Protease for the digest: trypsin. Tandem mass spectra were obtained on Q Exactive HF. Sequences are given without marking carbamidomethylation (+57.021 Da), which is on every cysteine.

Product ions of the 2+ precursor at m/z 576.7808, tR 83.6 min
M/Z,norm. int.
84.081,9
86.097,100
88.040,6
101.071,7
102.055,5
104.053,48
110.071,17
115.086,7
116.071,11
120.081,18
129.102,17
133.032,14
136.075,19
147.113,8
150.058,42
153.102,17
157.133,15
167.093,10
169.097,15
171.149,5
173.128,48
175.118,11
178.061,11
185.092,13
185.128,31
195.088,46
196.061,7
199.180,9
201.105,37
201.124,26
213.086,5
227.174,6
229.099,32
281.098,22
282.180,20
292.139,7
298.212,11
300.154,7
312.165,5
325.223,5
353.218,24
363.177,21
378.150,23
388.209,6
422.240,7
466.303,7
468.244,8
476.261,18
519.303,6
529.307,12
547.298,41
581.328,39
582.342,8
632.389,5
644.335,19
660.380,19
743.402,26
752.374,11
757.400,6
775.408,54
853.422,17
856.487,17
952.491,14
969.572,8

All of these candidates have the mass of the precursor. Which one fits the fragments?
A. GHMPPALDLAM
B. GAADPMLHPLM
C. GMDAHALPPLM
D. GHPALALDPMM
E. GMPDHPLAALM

The answer is D, GHPALALDPMM.

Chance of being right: 0.99
Identified fragments: 86.097 Imm-L/I | 88.040 Imm-D | 104.053 Imm-M | 110.071 Imm-H | 150.058 y1 | 157.133 internal AL-CO | 167.093 a2 | 169.097 internal PA | 185.092 internal DP-CO | 185.128 internal AL | 195.088 b2 | 201.105 internal PM-CO | 213.086 internal DP | 229.099 internal PM | 281.098 y2 | 282.180 internal PAL | 292.139 b3 | 298.212 internal LAL | 300.154 internal ALD | 353.218 internal PALA | 363.177 b4 | 378.150 y3 | 388.209 b8 2+ | 466.303 internal PALAL | 476.261 b5 | 519.303 a6 | 547.298 b6 | 581.328 internal PALALD | 632.389 a7 | 660.380 b7 | 757.400 b8-H2O | 775.408 b8